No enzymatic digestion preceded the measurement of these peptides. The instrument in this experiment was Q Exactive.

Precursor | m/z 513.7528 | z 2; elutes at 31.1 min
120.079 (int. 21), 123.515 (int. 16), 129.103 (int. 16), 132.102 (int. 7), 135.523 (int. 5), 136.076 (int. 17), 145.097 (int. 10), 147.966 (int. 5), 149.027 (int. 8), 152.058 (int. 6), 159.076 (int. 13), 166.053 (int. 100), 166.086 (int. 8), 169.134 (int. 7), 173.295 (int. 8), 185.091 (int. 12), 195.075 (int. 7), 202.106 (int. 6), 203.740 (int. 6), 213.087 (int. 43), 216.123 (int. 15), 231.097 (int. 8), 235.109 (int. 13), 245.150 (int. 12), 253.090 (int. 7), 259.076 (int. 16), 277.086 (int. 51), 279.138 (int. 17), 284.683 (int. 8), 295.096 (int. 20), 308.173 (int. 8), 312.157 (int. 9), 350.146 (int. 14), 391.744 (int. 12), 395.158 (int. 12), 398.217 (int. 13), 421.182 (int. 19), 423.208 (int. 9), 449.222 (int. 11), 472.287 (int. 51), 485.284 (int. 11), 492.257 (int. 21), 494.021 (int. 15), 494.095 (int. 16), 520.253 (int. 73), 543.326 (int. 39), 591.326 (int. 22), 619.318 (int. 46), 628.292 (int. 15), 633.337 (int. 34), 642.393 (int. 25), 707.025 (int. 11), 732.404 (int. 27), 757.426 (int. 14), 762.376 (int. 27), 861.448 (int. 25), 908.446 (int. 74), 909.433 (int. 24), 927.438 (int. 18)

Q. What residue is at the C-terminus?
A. M, methionine.

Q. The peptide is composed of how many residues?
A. Residue count: 9.

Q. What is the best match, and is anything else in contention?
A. VPDHAVLEM[+15.9949]
Posterior probability: 0.99

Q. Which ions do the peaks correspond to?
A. y1 at 166.05 | a2 at 169.13 | y2-CH4SO at 231.10 | y2-H2O at 277.09 | y2 at 295.10 | internal-HAV at 308.17 | b3 at 312.16 | internal-PDH at 350.15 | internal-PDHA at 421.18 | b4 at 449.22 | a5 at 492.26 | b5 at 520.25 | a6 at 591.33 | b6 at 619.32 | internal-PDHAVL at 633.34 | b7 at 732.40 | b8 at 861.45 | y8 at 927.44

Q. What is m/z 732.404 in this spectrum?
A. Peak at m/z 732.404, assigned b7: the first 7 residues (VPDHAVL), charge 1+.

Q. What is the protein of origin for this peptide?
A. Heterogeneous nuclear ribonucleoprotein U-like protein 1 (HNRNPUL1, Q9BUJ2), residues 553 to 561.

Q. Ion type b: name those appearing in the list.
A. b3, b4, b5, b6, b7 and b8.